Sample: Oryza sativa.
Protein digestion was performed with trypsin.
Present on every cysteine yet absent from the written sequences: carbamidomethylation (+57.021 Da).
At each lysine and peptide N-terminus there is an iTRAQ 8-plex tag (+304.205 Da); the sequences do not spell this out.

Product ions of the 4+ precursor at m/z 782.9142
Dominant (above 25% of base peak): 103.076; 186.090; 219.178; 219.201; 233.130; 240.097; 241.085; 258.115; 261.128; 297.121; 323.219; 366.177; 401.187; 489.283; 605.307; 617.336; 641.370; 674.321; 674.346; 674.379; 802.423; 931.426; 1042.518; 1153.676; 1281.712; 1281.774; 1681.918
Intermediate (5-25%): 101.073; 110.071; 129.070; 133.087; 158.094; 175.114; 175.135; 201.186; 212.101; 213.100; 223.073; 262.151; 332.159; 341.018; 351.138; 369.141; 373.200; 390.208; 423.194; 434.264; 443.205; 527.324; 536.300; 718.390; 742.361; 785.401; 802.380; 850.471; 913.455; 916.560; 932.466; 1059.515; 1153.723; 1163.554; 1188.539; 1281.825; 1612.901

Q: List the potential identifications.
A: VEHGLSLLQPYASLQEQEQGQVQSR - 99%

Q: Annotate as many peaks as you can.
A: y7 (802.423) | y6 (674.346) | y4 (489.283) | b9^2+ (641.370) | b8 (1153.676) | b13-H2O (1681.918) | y5 (617.336) | b12 (1612.901) | y9 (1059.515) | y3 (390.208) | immonium H (110.071) | y7-NH3 (785.401) | y10 (1188.539) | internal PYA (332.159) | y8-H2O (913.455) | b13^2+ (850.471) | y1-NH3 (158.094) | y2 (262.151)

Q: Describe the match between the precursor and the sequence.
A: The mass error is +2.3 ppm, as the calculated m/z is 782.9124.

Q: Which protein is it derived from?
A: Glutelin type-A 1 (GLUA1, P07728), residues 263 to 287 (shared; other genes: 1).

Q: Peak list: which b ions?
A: b8, b9, b12 and b13.

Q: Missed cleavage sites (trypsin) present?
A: Zero missed sites.